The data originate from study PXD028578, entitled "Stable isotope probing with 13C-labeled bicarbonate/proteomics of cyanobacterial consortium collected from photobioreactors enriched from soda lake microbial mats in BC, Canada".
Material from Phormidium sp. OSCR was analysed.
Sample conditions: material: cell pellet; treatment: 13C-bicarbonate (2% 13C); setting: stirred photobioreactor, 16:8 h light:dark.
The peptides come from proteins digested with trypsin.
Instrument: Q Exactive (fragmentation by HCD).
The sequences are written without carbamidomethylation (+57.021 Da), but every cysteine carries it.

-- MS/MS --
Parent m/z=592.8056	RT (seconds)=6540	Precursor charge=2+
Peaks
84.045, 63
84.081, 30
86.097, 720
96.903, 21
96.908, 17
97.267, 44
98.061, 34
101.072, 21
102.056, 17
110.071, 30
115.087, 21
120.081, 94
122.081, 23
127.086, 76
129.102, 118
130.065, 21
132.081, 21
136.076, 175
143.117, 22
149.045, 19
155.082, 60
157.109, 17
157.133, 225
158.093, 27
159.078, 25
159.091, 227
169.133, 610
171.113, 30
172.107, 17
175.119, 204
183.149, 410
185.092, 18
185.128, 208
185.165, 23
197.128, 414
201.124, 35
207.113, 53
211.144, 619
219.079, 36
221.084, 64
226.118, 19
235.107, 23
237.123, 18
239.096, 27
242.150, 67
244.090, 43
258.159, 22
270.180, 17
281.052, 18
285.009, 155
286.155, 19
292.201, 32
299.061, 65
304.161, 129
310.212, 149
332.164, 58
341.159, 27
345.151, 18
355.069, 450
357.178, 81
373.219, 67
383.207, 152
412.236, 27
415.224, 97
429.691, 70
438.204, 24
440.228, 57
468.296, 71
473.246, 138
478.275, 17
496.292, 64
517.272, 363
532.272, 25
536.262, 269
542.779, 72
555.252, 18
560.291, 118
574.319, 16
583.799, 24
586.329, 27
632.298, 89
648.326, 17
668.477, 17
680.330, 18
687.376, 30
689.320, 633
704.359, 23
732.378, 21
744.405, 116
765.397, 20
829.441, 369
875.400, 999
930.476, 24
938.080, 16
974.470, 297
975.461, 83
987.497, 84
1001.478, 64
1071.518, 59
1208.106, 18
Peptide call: LPVWGDGSPTR, very high, 99%
Mods: none | Theoretical neutral mass: 1183.5986 Da | Precursor error: -1.6 ppm | Explained intensity: 61% | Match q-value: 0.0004 | Measured neutral mass: 1183.597 Da
Labelled peaks: 86.097 (immonium L/I) | 157.109 (y1-H2O) | 158.093 (y1-NH3) | 159.091 (immonium W) | 169.133 (int. PV-CO) | 175.119 (y1) | 183.149 (a2) | 185.092 (int. SP) | 197.128 (int. PV) | 211.144 (b2) | 258.159 (y2-H2O) | 286.155 (int. VW) | 292.201 (b3-H2O) | 310.212 (b3) | 373.219 (y3) | 383.207 (int. PVW) | 429.691 (y8-NH3²⁺) | 438.204 (y8²⁺) | 440.228 (int. PVWG) | 468.296 (a4) | 496.292 (b4) | 517.272 (y5) | 536.262 (y10²⁺) | 555.252 (int. PVWGD) | 583.799 (parent-H2O²⁺) | 632.298 (y6) | 689.320 (y7) | 875.400 (y8) | 974.470 (y9) | 1071.518 (y10)